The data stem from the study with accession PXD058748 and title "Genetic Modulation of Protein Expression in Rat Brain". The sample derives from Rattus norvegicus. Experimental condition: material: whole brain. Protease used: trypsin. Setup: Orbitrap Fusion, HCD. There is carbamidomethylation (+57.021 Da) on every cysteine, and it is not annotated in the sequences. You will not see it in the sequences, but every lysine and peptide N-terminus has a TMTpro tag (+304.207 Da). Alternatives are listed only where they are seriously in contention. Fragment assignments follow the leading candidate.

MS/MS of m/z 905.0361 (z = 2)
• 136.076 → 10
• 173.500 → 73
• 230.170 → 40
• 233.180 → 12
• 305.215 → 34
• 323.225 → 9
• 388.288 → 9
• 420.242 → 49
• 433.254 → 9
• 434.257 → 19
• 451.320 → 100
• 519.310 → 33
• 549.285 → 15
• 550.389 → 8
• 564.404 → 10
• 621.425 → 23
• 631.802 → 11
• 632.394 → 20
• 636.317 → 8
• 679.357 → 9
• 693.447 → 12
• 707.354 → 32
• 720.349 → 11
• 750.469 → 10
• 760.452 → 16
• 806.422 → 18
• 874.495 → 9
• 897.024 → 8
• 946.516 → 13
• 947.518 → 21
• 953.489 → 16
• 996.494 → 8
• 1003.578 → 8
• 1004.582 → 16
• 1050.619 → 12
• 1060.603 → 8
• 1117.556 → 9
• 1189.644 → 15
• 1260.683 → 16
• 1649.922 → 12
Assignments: 451.320 (y1 +K), 550.389 (y2 +V), 621.425 (y3 +A), 750.469 (y4 +E), 420.242 (b1 +D), 519.310 (b2 +V), 632.394 (b3 +L), 760.452 (b4 +Q), 946.516 (b6 +GE), 305.215 (cleaved tag)
Possible peptides:
1. DVLQGELEAVK: 99%
Formula: C68[13C]14H139N15[15N]4O25
Calculated mass: 1808.0541 Da
Precursor error: +2.0 ppm
Matched intensity: 39%
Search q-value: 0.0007
Protein: C-Jun-amino-terminal kinase-interacting protein 4 (Spag9, A0A0G2K6E8)
Protein positions: 450-460
Precursor neutral mass: 1808.058 Da
Order not shown by the fragments: G5-E6